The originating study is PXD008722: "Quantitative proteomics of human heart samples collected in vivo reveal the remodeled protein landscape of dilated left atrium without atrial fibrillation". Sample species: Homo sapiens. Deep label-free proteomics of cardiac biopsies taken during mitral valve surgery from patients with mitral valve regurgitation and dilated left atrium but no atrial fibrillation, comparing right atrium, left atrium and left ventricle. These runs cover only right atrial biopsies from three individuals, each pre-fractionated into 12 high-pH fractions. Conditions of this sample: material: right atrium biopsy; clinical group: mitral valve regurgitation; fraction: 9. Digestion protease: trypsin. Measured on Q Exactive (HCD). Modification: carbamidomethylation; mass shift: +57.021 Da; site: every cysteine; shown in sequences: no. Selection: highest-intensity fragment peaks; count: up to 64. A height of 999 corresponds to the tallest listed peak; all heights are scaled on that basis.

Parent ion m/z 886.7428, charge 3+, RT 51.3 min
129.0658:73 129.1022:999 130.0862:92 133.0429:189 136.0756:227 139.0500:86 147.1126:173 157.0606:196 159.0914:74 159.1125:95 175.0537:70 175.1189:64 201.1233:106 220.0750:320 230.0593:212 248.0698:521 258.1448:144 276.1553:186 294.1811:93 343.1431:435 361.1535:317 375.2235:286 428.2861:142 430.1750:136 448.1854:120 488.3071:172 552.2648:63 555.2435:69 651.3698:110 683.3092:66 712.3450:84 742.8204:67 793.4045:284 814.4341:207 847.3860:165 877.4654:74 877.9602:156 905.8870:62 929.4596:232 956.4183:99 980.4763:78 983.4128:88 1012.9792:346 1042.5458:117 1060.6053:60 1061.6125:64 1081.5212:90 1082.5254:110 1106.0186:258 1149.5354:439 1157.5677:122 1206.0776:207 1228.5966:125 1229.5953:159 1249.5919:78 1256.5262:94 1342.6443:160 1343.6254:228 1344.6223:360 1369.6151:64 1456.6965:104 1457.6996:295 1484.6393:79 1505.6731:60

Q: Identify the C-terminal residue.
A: That is lysine (K).

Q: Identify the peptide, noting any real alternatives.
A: CSLSWGRPQEDGGADIDYYIVEK
Reliability: high, 99%

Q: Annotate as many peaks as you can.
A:
y_1 147.1126
y_2 276.1553
y_3 375.2235
y_4 488.3071
y_5 651.3698
y_6 814.4341
y_7 929.4596
y_8 1042.5458
y_9 1157.5677
y_10 1228.5966
y_12 1342.6443
y_18^2 1012.9792
y_19^2 1106.0186
y_20^2 1149.5354
y_21^2 1206.0776
y_22^2 1249.5919
b_2 248.0698
b_3 361.1535
b_4 448.1854
b_7 847.3860
y_1-18 129.1022
y_1-17 130.0862
y_2-18 258.1448
b_2-18 230.0593
b_3-18 343.1431
b_4-18 430.1750
b_14-17^2 742.8204
a_1 133.0429
a_2 220.0750
GA internal 129.0658
SL internal 201.1233
IDYY internal 555.2435
imm(Y) 136.0756
imm(W) 159.0914
y_10 13C 1229.5953

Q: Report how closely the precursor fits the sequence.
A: With a calculated m/z of 886.7429, the error comes to -0.1 ppm.